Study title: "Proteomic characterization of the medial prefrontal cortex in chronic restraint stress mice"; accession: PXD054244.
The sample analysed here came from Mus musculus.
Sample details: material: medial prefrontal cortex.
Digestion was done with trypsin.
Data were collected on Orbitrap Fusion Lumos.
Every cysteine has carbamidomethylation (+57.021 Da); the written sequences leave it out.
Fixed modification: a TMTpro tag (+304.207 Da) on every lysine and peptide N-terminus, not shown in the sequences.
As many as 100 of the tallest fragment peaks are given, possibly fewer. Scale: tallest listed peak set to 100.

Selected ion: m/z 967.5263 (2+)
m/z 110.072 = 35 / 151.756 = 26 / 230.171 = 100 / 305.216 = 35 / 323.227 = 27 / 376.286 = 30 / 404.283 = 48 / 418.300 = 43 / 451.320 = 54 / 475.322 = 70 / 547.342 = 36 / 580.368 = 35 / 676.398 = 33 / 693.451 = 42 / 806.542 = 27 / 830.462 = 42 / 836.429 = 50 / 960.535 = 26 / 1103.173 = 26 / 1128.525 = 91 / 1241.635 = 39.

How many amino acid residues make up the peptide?
10 residues long.

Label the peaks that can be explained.
y1 (451.32), y2 (580.37), y3 (693.45), y4 (806.54), b1 (418.30), b2 (547.34), b3 (676.40), b4 (836.43), b6 (1128.53), y7-17 (1241.64), whole tag (305.22)

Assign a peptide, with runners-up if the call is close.
LEECYEIIEK [high, 99%]

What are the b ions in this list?
b1, b2, b3, b4 and b6.